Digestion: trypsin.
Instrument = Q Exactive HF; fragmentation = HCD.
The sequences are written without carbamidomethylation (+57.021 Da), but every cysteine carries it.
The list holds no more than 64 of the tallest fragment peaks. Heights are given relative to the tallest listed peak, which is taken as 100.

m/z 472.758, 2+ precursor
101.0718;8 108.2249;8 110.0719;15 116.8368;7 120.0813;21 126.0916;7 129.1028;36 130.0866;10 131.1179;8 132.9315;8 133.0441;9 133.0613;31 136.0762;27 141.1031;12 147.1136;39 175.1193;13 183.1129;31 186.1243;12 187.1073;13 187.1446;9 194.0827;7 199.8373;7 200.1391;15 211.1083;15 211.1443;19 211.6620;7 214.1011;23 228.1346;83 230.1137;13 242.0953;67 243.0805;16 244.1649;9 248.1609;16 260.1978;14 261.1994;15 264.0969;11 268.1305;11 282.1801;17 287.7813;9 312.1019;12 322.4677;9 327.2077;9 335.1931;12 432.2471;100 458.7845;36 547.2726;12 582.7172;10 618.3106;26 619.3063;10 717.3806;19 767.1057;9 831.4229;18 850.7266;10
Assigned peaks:
  147.11 y1 +K
  248.16 y2 +T
  335.19 y3 +S
  432.25 y4 +P
  547.27 y5 +D
  618.31 y6 +A
  717.38 y7 +V
  831.42 y8 +N
  228.13 b2 +LN
  129.10 y1-H2O
  130.09 y1-NH3
  211.11 b2-NH3
  200.14 a2
Candidates:
1. LNVADPSTK, 99%
Mods: none
Elemental formula: C40H69N11O15
Intensity explained: 40%
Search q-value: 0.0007